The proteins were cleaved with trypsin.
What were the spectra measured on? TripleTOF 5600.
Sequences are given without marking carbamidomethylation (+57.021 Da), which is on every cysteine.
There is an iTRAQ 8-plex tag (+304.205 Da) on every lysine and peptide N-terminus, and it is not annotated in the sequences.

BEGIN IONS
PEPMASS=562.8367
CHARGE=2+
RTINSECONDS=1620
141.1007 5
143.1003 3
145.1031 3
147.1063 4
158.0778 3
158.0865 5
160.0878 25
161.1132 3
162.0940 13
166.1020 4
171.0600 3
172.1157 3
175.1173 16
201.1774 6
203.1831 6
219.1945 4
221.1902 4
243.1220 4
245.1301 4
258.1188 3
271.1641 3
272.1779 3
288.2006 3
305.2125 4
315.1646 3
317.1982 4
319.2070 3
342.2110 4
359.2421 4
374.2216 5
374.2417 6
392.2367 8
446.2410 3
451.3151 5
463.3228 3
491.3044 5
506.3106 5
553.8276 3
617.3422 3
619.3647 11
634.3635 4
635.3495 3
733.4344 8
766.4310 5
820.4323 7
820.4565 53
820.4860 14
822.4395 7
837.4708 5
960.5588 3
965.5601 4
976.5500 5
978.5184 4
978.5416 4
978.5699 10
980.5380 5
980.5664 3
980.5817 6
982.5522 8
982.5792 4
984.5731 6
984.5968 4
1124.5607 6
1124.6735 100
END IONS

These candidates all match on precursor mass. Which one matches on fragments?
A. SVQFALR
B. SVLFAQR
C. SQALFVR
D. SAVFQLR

Chosen: A (SVQFALR).

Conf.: very high, 99%
Peaks accounted for:
175.12 → y_1
288.20 → y_2
359.24 → y_3
506.31 → y_4
634.36 → y_5
733.43 → y_6
392.24 → b_1
491.30 → b_2
619.36 → b_3
766.43 → b_4
837.47 → b_5
342.21 → y_3-NH3
617.34 → y_5-NH3
820.46 → b_5-NH3
463.32 → a_2
553.83 → precursor-H2O 2+
305.21 → tag ion